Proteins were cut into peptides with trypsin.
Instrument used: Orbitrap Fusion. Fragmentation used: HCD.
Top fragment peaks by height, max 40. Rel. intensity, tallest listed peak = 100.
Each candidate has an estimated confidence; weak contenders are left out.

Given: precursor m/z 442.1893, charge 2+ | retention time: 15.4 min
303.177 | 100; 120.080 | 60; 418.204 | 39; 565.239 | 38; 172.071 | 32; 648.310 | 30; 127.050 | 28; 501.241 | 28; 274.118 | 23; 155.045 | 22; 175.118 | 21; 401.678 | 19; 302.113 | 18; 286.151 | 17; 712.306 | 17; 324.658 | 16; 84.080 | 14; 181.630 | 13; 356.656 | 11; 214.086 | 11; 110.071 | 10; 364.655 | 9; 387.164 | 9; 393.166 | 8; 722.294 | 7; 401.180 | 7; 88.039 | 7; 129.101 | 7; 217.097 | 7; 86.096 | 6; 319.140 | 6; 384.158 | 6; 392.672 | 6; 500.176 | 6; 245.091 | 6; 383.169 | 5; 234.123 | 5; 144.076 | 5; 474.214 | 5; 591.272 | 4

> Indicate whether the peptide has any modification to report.
Yes. Reportable: oxidation on M4.

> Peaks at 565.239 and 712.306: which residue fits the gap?
The match is phenylalanine (F): gap 147.067, residue mass 147.068.

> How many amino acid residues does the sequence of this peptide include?
The peptide has 7 residues.

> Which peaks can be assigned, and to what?
y1 +R: 175.12
y2 +Q: 303.18
y3 +D: 418.20
y4 +M(ox): 565.24
y5 +F: 712.31
y5(2+): 356.66
b2 +GN: 172.07
b3 +F: 319.14
y2-NH3: 286.15
y3-NH3: 401.18
y4-CH4SO: 501.24
y4-H2O(2+): 274.12
y5-CH4SO: 648.31
y5-CH4SO(2+): 324.66
b2-NH3: 155.05
b3-NH3: 302.11
a2: 144.08
imm(D): 88.04
imm(F): 120.08

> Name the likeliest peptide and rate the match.
GNFM(ox)DQR (confident, 99%)